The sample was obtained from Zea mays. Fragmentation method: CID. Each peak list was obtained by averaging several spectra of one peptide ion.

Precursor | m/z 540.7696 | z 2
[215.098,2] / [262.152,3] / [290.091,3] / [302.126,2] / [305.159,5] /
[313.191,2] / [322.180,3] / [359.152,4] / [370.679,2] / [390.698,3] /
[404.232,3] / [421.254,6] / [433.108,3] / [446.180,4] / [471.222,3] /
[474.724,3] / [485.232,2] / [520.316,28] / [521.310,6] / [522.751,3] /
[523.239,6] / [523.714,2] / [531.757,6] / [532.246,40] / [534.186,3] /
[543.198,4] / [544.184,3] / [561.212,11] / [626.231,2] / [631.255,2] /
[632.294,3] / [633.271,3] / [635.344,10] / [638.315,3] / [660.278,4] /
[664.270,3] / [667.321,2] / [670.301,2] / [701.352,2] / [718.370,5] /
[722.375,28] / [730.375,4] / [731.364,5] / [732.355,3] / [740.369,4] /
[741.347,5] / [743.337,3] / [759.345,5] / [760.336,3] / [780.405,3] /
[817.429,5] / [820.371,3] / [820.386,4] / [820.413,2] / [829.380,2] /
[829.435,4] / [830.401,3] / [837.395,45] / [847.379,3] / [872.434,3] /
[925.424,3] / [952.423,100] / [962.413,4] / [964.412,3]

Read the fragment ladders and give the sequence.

The neutral mass of the precursor (m/z 540.7696, 2+) is 1079.525 Da.

The y ions, taken from the C-terminus, build up from water plus a proton (19.018):
y2 322.180: +303.162 = a mass that would fit F + R
y3 421.254: +99.074 = V
y4 520.316: +99.062 = V
y5 635.344: +115.028 = D
y6 722.375: +87.031 = S
y7 837.395: +115.020 = D
y8 952.423: +115.028 = D
Gap from the last y ion to MH+: 128.11 = K

b ladder, read from the N-terminal end, beginning with a proton (1.007):
b? 359.152: +358.145 = a gap that this step does not resolve
b? 446.180: +87.028 = S
b? 561.212: +115.032 = D
b? 660.278: +99.066 = V
b? 759.345: +99.067 = V
From the last b ion to the whole peptide (MH+ - H2O): 303.18 = a mass that would fit F + R

From these steps alone: KDDSDVV[gap 303.162].

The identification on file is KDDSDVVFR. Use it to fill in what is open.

303.162: FR, 303.170 by calculation
Calculated mass 1079.525 Da; observed 1079.525 Da.

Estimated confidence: confident
Fragment assignments: internal DV (215.10), internal SDV (302.13), y2-NH3 (305.16), y2 (322.18), b3 (359.15), y3-NH3 (404.23), y3 (421.25), internal DDSD (433.11), b4 (446.18), y4 (520.32), precursor-H2O++ (531.76), precursor-NH3++ (532.25), b5-H2O (543.20), b5-NH3 (544.18), b5 (561.21), y5 (635.34), b6 (660.28), y6 (722.38), b7-H2O (741.35), b7 (759.35), b7 M+1 (760.34), y7-NH3 (820.39), y7 (837.40), y8 (952.42)